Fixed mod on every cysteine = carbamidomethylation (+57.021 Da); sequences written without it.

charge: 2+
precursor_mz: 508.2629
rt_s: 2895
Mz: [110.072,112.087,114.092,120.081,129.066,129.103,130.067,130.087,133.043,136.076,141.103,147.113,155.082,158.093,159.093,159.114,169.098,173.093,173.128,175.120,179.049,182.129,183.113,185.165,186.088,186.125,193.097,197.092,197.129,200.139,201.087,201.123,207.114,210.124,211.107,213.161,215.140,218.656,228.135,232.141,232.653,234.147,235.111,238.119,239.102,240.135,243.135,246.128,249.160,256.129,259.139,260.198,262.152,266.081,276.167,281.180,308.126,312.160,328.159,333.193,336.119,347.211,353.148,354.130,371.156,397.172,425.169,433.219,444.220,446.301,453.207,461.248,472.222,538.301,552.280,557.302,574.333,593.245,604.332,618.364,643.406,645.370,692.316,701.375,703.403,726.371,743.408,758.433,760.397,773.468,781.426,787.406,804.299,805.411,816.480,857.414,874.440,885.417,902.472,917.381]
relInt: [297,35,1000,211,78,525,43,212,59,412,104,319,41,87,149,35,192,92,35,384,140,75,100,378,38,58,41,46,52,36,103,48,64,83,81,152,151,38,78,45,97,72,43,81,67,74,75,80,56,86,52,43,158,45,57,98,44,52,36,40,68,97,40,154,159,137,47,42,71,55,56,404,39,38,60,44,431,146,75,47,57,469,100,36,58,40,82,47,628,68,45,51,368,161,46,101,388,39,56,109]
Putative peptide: (ac)-VNDALNATR [0.75]
Measured neutral mass: 1014.511 Da
Explained peaks: imm R-NH3 (112.087) | a1 (114.092) | y1-NH3 (158.093) | y1 (175.120) | a2 (228.135) | b2-H2O (238.119) | b2-NH3 (239.102) | b2 (256.129) | y2-NH3 (259.139) | y2 (276.167) | b3-H2O (353.148) | b3-NH3 (354.130) | b3 (371.156) | b4-NH3 (425.169) | y4-NH3 (444.220) | y4 (461.248) | y5-NH3 (557.302) | y5 (574.333) | y6 (645.370) | y7 (760.397) | y8-NH3 (857.414) | y8 (874.440)

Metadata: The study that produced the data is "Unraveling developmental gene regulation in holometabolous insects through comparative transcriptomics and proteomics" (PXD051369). This one is from Bombyx mori. Sample details: material: whole animal; time: pupa, day 3 post-pupation; stage: pupa. Cleaved with trypsin. Fragmentation by HCD; spectra measured on Orbitrap Exploris 480.